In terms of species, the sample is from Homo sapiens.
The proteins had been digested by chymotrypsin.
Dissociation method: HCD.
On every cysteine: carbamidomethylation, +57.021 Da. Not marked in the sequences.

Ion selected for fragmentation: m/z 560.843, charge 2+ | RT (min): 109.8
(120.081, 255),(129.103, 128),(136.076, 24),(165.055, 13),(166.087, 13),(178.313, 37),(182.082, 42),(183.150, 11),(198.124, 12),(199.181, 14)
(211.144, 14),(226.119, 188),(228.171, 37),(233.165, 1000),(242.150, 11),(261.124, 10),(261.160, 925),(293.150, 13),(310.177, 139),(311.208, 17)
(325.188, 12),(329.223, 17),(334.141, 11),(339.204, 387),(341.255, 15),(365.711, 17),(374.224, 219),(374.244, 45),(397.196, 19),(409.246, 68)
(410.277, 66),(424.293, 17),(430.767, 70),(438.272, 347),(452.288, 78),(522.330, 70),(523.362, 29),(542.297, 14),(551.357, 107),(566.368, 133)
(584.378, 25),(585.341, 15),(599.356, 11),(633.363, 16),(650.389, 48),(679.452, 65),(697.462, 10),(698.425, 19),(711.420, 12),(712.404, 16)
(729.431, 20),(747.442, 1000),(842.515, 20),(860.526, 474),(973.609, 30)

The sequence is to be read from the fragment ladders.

Neutral precursor mass: 1119.671 Da, from m/z 560.843 at charge 2+.

Here is the y series, read from the C-terminus and starting from water plus a proton (19.018):
y1 182.082: +163.064 = Y
y2 310.177: +128.095 = K
y3 409.246: +99.069 = V
y4 522.330: +113.084 = L/I
y5 650.389: +128.059 = Q
y6 747.442: +97.053 = P
y7 860.526: +113.084 = L/I
y8 973.609: +113.083 = L/I
From the last y ion to the whole peptide (MH+): 147.07 = F

b fragments, read from the N-terminus, starting with one proton (1.007):
b2 261.160: +260.153 = possibly F + L/I
b3 374.244: +113.084 = L/I
b5 599.356: +225.112 = possibly P + Q

The sequence assigned to this spectrum is FIIPQIVKY, and its computed mass is 1119.669 Da. These steps cannot tell L from I.

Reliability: secure, 99%
Annotated peaks: y1 (182.082); y2 (310.177); y3 (409.246); y4 (522.330); y5 (650.389); y6 (747.442); y6++ (374.224); y7 (860.526); y7++ (430.767); y8 (973.609); b2 (261.160); b3 (374.244); b5 (599.356); y2-NH3 (293.150); y5-NH3 (633.363); y6-NH3++ (365.711); a2 (233.165); int(IP-CO) (183.150); int(PQ-CO) (198.124); int(IP) (211.144); int(PQ) (226.119); int(VK) (228.171); int(QI) (242.150); int(IPQ) (339.204); int(IVK) (341.255); int(PQIV) (438.272); int(IIPQ) (452.288); int(PQIVK) (566.368); Imm-F (120.081); Imm-Y (136.076)